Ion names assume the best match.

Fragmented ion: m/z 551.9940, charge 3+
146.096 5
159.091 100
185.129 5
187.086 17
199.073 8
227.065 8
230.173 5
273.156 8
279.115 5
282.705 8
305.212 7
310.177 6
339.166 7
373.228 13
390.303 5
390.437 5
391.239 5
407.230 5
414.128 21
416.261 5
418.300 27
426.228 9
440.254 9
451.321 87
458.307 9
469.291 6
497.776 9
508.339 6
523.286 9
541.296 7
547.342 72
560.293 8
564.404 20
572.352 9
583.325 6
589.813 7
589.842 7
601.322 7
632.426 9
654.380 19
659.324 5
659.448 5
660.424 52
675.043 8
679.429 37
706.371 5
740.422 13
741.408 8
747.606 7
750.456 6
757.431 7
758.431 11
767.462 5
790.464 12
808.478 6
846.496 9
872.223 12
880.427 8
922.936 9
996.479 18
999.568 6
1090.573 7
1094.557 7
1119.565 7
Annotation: 159.091 [W immonium], 451.321 [y1], 547.342 [b2], 660.424 [b3], 679.429 [y3], 418.300 [b1], 564.404 [y2], 790.464 [y4-H2O], 497.776 [y5²⁺], 632.426 [a3], 846.496 [b4], 282.705 [y2²⁺], 1090.573 [b6], 305.212 [intact tag], 808.478 [y4], 390.303 [a1]
First choice: [TMTpro]-LEIWEDLK[TMTpro] (prob. 99%)
Mods: a TMTpro tag on the N-terminus and a TMTpro tag on K8 | Molecular formula: C65[13C]14H126N12[15N]4O21 | Explained intensity: 54% | Cleavages seen: 7 of 7 | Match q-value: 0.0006

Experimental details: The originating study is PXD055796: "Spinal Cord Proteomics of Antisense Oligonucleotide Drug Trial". The specimen is from Homo sapiens. Conditions of this sample: run type: fraction series; material: spinal cord tissue; extract: high-pH reversed-phase peptide fraction; fraction: 87. Proteins were subjected to digestion with trypsin. Measured on Orbitrap Astral (HCD).